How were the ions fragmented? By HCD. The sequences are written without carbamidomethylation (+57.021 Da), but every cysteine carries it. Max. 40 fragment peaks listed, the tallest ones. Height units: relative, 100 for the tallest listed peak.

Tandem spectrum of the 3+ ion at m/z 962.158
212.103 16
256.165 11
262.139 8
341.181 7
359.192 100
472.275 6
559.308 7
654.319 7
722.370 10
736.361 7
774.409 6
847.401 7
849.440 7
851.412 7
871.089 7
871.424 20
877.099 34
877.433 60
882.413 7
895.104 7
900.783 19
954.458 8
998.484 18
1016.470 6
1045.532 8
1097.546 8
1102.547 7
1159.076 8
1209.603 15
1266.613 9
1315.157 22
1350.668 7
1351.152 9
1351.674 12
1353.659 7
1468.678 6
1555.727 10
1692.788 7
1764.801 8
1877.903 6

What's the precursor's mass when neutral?
2883.452 Da, from (m/z − 1.00728) × 3.

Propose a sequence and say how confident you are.
AIAPNTNNLVIAHSDQQVFEYSIPDK [99%]

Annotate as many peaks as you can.
212.103 = internal-PN | 256.165 = b_3 | 262.139 = y_2 | 341.181 = y_3-H2O | 359.192 = y_3 | 472.275 = y_4 | 559.308 = y_5 | 654.319 = internal-PNTNNL | 722.370 = y_6 | 851.412 = y_7 | 877.099 = y_23^3+ | 877.433 = y_23^3+ 13C | 882.413 = y_15^2+ | 900.783 = y_24^3+ | 998.484 = y_8 | 1097.546 = y_9 | 1159.076 = y_20^2+ | 1209.603 = y_21^2+ | 1266.613 = y_22^2+ | 1315.157 = y_23^2+ | 1350.668 = y_24^2+ | 1353.659 = y_11 | 1468.678 = y_12 | 1555.727 = y_13 | 1692.788 = y_14